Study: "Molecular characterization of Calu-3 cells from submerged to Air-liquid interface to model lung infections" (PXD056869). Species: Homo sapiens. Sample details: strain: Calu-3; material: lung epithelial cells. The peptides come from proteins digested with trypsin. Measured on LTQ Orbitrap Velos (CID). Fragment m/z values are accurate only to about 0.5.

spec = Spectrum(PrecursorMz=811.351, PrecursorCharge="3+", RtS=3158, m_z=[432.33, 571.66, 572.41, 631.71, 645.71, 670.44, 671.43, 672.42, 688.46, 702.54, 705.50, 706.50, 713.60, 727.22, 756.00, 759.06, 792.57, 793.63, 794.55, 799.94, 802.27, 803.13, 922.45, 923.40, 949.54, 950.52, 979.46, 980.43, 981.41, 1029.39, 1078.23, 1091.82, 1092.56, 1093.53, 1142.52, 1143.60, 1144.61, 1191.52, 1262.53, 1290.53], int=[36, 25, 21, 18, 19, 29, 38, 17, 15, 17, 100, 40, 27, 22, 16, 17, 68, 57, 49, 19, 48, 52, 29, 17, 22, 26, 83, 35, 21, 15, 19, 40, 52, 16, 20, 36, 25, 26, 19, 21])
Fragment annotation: y10++ at 571.66 | b11++ or y11++ at 645.71 | y6-NH3 at 688.46 | y13++ at 702.54 | y6 at 705.50 | y6 13C at 706.50 | b12++ at 727.22 | b13++ at 756.00 | y8 at 922.45 | y8 13C at 923.40 | y9 at 979.46 | y9 13C at 980.43 | b8 at 1029.39 | b19++ at 1078.23 | y19++ at 1091.82 | y10 at 1142.52 | b20++ or b10 at 1143.60 | b11 at 1290.53
Shortlist:
1) YSSEYHYVGGFYGGC(cam)NEALMK (0.90)
Mods: carbamidomethylation on C15; Calculated monoisotopic mass: 2431.0249 Da; Intensity explained: 45%; Backbone bonds with an ion: 7 of 20; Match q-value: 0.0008; Source protein: Dipeptidyl peptidase 1 (CTSC, P53634); Precursor neutral mass: 2431.031 Da; Peptide ends: one end was not made by the enzyme; Order not shown by the fragments: Y1-S2, S3-V8, G9-F11, G14-C15, N16-L19, M20-K21